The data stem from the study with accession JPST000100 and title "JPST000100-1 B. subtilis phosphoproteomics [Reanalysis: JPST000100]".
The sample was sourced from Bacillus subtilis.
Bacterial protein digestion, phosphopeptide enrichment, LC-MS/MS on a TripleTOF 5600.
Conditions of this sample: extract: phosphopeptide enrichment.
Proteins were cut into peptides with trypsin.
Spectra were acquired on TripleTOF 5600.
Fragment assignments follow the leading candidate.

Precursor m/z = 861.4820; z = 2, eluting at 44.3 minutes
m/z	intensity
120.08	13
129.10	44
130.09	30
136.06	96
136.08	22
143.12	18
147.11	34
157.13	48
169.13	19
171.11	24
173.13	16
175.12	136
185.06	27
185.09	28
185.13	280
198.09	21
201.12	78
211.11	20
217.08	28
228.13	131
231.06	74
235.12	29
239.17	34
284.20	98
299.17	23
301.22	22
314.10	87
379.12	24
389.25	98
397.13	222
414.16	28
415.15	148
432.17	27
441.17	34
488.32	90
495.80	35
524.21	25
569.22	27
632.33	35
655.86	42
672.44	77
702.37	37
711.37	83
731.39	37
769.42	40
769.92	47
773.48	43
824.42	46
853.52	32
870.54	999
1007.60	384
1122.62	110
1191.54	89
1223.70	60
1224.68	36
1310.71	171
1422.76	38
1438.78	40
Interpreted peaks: [(143.12, "int(AV-CO)"), (157.13, "a2"), (171.11, "int(AV)"), (175.12, "y1"), (185.13, "b2"), (217.08, "int(TD)"), (228.13, "int(VQ)"), (235.12, "int(HP)"), (284.20, "b3"), (299.17, "int(AVQ)"), (389.25, "y3"), (432.17, "int(QSTD)"), (441.17, "int(STDH)"), (488.32, "y4"), (655.86, "y12++"), (672.44, "y6"), (711.37, "y13-NH3++"), (769.42, "y14++"), (769.92, "y14++ isotope"), (773.48, "y7"), (853.52, "y8-NH3"), (870.54, "y8"), (1007.60, "y9"), (1122.62, "y10"), (1310.71, "y12"), (1438.78, "y13")]
Best match: LAVQSTDHPTALVLTR
Certainty: 99%
Next best: none close
Modifications: none
Calculated mass: 1720.9472 Da
Protein: Transketolase (tkt, P45694)
Protein positions: 505-520
Organism: Bacillus subtilis
Observed mass: 1720.949 Da